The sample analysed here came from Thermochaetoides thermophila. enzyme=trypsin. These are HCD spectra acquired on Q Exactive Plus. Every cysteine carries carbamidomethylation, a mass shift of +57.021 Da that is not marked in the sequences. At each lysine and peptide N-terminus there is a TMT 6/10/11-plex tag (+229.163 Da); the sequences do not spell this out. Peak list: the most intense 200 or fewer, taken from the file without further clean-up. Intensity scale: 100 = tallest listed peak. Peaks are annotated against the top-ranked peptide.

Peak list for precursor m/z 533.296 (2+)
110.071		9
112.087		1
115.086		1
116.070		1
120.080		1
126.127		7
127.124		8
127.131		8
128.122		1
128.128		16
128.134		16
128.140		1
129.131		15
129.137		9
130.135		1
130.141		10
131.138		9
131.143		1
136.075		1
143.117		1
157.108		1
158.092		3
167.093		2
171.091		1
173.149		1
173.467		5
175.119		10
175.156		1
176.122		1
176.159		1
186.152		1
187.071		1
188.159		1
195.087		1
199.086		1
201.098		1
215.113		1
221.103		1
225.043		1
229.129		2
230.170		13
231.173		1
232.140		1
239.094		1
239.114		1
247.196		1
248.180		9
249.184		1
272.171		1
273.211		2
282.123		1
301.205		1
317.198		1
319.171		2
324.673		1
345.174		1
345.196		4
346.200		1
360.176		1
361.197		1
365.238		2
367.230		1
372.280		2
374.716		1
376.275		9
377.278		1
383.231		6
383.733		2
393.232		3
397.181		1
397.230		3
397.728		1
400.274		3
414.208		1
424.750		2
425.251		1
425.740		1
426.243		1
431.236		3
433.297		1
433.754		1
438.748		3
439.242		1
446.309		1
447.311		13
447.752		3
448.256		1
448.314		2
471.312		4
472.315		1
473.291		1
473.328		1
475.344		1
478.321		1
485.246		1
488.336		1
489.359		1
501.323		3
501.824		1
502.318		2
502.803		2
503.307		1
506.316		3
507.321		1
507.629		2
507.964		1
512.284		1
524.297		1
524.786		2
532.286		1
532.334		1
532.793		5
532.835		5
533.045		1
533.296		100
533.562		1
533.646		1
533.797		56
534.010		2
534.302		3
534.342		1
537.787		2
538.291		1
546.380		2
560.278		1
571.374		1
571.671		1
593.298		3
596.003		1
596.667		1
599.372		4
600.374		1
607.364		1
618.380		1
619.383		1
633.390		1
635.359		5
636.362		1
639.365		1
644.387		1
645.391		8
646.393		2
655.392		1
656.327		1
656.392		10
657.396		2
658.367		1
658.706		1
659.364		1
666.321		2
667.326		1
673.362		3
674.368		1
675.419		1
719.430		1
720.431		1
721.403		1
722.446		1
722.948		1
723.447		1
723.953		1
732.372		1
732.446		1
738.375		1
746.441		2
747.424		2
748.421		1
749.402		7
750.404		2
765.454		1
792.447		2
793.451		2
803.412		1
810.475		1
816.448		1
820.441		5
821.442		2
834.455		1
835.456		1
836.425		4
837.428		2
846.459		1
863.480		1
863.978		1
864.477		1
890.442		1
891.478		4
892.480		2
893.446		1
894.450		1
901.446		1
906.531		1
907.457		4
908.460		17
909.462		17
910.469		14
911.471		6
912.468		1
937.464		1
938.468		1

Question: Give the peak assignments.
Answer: 175.119 = y1 +R, 431.236 = y4 +NAA, 560.278 = y5 +E, 673.362 = y6 +I, 393.232 = b1 +Y, 506.316 = b2 +I, 635.359 = b3 +E, 749.402 = b4 +N, 820.441 = b5 +A, 891.478 = b6 +A, 157.108 = y1-18, 158.092 = y1-17, 229.129 = y2-17, 414.208 = y4-17, 732.372 = b4-17, 803.412 = b5-17, 365.238 = a1, 478.321 = a2, 607.364 = a3, 721.403 = a4, 792.447 = a5, 863.480 = a6, 524.297 = precursor-18^2, 524.786 = precursor-17^2, 533.296 = precursor^2, 112.087 = imm. R-17, 136.075 = imm. Y, 230.170 = intact tag, 126.127 = reporter, 127.124 = reporter, 127.131 = reporter, 128.122 = reporter, 128.128 = reporter, 128.134 = reporter, 128.140 = reporter, 129.131 = reporter, 129.137 = reporter, 130.135 = reporter, 130.141 = reporter, 131.138 = reporter, 131.143 = reporter, 176.122 = y1+i, 231.173 = intact tag+i, 507.321 = b2+i, 533.797 = precursor^2+i, 534.302 = precursor^2+2i, 636.362 = b3+i, 674.368 = y6+i, 750.404 = b4+i, 821.442 = b5+i, 892.480 = b6+i

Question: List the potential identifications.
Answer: YIENAAR (prob. 99%)

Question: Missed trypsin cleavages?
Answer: Zero missed sites.